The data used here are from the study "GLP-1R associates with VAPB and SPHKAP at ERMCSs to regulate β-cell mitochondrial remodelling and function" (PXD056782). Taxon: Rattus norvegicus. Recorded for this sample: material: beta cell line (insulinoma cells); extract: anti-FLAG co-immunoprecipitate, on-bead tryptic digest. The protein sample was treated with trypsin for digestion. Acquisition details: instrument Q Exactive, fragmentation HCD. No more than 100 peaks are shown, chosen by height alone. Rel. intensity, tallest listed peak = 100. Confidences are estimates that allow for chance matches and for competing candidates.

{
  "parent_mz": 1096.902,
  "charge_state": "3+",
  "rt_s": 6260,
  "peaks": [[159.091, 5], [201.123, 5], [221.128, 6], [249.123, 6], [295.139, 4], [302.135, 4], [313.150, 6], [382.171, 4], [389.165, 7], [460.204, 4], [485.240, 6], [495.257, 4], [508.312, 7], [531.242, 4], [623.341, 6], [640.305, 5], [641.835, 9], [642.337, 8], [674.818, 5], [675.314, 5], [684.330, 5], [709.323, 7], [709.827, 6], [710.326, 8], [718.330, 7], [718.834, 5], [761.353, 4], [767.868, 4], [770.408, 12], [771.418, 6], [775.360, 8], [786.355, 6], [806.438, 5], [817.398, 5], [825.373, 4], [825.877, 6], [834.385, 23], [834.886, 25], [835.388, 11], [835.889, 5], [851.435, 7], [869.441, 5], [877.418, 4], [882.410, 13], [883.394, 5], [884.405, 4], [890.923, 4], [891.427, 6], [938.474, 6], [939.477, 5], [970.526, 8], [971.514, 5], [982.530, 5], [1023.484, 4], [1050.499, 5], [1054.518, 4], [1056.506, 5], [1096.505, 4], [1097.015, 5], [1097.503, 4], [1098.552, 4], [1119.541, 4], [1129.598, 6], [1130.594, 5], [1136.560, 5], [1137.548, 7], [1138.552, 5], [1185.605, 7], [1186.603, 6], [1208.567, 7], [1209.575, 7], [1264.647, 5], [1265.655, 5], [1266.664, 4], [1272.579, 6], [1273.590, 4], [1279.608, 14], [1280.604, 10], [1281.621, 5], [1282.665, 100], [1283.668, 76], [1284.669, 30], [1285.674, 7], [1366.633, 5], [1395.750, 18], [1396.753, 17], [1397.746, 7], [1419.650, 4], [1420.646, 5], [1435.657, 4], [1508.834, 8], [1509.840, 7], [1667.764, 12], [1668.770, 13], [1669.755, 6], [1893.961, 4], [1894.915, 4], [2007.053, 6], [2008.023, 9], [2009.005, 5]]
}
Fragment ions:
508.312	y4+
623.341	y5+
770.408	y6+
970.526	y8+
1185.605	y10+
1282.665	y11+
641.835	y11++
1395.750	y12+
1508.834	y13+
249.123	b2+
882.410	b7+
1050.499	b9+
1137.548	b10+
1208.567	b11+
1279.608	b12+
640.305	b12++
1366.633	b13+
1667.764	b16+
834.385	b16++
890.923	b17++
1893.961	b18+
1264.647	y11-H2O+
674.818	b13-H2O++
675.314	b13-NH3++
1435.657	b14-H2O+
718.330	b14-H2O++
767.868	b15-H2O++
825.373	b16-H2O++
825.877	b16-NH3++
938.474	b18-H2O++
221.128	a2+
201.123	int SI
295.139	int PSQ-H2O
302.135	int SVD
313.150	int PSQ
389.165	int SSVD
642.337	y11++ 13C
718.834	b14-H2O++ 13C
771.418	y6+ 13C
834.886	b16++ 13C
835.388	b16++ 13C2
835.889	b16++ 13C3
891.427	b17++ 13C
1138.552	b10+ 13C
1186.603	y10+ 13C
1209.575	b11+ 13C
1265.655	y11-H2O+ 13C
1266.664	y11-H2O+ 13C2
1280.604	b12+ 13C
1283.668	y11+ 13C
1284.669	y11+ 13C2
1285.674	y11+ 13C3
1396.753	y12+ 13C
1397.746	y12+ 13C2
1509.840	y13+ 13C
1668.770	b16+ 13C
Likeliest peptide: FTFSENRPASAASSVDILLPSQSIFDTFIK
Conf.: firm
PTMs: none; Monoisotopic mass: 3287.6714 Da; Explained intensity: 73%; Bonds covered: 16 of 29; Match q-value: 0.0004; Source protein: Senataxin (Setx, A0A8I5ZYQ6); Stretches of unproven order: F1-T2, F3-R7, P8-A9, S14-D16, S21-Q22, S23-I24, T27-K30